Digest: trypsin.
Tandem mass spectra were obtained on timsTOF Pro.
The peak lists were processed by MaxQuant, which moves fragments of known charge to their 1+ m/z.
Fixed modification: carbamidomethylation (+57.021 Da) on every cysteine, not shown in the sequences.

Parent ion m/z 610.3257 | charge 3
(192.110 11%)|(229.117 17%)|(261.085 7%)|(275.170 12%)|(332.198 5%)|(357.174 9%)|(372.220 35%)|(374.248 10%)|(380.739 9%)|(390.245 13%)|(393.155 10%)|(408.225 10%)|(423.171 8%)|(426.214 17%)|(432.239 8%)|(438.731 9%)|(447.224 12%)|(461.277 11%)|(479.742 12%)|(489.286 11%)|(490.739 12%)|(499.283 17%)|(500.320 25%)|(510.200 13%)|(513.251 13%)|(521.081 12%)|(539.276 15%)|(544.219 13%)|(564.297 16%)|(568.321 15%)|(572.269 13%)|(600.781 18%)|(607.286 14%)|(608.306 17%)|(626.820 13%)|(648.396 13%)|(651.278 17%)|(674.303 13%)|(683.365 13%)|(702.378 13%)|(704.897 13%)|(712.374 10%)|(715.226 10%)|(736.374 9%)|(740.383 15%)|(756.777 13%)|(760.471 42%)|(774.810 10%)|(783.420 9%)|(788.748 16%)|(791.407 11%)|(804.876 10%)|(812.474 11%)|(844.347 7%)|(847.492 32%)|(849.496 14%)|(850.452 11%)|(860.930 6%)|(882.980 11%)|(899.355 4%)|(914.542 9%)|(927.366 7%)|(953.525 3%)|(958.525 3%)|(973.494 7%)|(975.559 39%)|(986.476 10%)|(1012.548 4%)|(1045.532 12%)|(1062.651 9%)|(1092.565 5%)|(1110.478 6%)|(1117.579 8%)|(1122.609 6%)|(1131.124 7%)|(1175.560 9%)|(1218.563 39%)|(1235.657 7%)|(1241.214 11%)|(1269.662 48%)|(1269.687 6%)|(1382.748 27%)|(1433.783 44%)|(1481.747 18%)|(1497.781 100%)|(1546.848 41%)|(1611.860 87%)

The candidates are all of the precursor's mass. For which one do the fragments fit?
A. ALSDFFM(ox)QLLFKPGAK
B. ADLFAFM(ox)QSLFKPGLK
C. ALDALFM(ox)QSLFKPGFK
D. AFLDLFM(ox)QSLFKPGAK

(D)

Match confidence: 99%
Annotated peaks: 275.170 (y(3)), 332.198 (b(3)), 372.220 (y(4)), 380.739 (y(7)++), 423.171 (internal FM(ox)Q), 447.224 (b(4)), 500.320 (y(5)), 510.200 (internal FM(ox)QS), 626.820 (y(11)-NH3++), 683.365 (y(12)-NH3++), 740.383 (y(13)-H2O++), 760.471 (y(7)), 847.492 (y(8)), 958.525 (y(9)-NH3), 975.559 (y(9)), 1122.609 (y(10)), 1269.662 (y(11)), 1382.748 (y(12)), 1433.783 (y(13)-CH4SO), 1497.781 (y(13))